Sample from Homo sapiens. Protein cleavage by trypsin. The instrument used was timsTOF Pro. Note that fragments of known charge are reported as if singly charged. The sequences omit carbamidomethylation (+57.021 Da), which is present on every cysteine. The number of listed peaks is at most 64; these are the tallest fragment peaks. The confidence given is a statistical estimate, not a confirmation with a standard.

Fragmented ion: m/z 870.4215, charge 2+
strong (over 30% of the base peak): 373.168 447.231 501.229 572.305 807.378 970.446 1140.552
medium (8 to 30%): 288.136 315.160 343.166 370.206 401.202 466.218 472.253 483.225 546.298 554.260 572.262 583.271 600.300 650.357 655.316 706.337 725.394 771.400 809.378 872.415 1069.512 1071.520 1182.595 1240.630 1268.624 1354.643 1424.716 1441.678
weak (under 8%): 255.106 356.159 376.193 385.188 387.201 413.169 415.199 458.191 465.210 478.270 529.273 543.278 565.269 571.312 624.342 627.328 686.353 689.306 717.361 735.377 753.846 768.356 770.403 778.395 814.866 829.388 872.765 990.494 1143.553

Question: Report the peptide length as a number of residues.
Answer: Residues: 16.

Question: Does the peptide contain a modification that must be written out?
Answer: None to report.

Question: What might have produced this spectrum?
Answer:
  AQVSDVAVYTCVASNR: 99%

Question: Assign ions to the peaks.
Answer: 376.193 y3; 447.231 y4; 546.298 y5; 706.337 y6; 807.378 y7; 970.446 y8; 1069.512 y9; 1140.552 y10; 1354.643 y12; 1441.678 y13; 501.229 b5; 600.300 b6; 770.403 b8; 529.273 y5-17; 689.306 y6-17; 483.225 b5-18; 583.271 b6-17; 572.305 a6; 401.202 int(VSDV)

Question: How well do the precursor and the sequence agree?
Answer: From the calculated m/z, 870.4227, an error of -1.4 ppm follows.

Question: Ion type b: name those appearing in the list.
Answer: b5, b6 and b8.

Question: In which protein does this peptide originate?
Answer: Hemicentin-1 (HMCN1, Q96RW7), residues 3403 to 3418.